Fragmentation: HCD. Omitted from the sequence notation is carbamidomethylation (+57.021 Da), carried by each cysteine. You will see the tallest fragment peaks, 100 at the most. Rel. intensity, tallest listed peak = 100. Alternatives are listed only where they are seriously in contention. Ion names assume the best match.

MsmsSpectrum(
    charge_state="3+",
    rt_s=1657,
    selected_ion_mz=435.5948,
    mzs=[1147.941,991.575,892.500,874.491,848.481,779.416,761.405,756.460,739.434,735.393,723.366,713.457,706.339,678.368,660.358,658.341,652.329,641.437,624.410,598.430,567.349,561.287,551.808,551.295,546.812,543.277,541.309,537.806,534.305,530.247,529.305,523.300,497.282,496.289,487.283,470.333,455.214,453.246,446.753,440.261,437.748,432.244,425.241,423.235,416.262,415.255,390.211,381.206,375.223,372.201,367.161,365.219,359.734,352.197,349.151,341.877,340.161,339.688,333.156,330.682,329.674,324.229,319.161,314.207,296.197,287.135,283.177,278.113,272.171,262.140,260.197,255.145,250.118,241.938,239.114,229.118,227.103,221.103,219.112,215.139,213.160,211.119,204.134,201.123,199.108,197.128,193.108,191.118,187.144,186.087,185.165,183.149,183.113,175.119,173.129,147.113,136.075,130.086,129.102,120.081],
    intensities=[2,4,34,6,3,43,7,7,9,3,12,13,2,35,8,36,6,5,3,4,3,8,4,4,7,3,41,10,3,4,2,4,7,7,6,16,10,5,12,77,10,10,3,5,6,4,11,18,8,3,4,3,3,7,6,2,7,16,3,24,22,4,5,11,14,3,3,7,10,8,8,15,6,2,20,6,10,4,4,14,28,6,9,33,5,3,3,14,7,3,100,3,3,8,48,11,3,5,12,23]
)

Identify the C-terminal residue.
Arginine, i.e. R.

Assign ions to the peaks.
173.13 TV-28 internal
175.12 y1
183.11 TV-18 internal
185.17 a2
187.14 LT-28 internal
197.13 LT-18 internal
199.11 TP internal
201.12 TV internal
211.12 TH-28 internal
213.16 b2
215.14 LT internal
221.10 TH-18 internal
239.11 TH internal
255.15 y2-17
272.17 y2
296.20 b3-18
314.21 b3
330.68 y6-18^2+
339.69 y6^2+
340.16 THT internal
352.20 LTH internal
381.21 y7-18^2+
390.21 y7^2+
415.26 TVLT internal
423.24 y4-17
437.75 y8-18^2+
440.26 y4
446.75 y8^2+
453.25 LTHT internal
487.28 y9-18^2+
496.29 y9^2+
523.30 y5-18
537.81 y10-18^2+
541.31 y5
546.81 y10^2+
660.36 y6-18
678.37 y6
761.41 y7-18
779.42 y7
874.49 y8-18
892.50 y8
991.58 y9

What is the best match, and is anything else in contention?
VLTVLTHTPAPR
Confidence: 99%
Next best: none

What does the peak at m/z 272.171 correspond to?
The ion at m/z 272.171 is y2, corresponding to the last 2 residues (PR), charge 1+.

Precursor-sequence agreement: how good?
Theory gives m/z 435.5943; the error is then +1.0 ppm.

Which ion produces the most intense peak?
m/z 185.165 is identified as a2, representing the first 2 residues (VL), charge 1+, minus CO.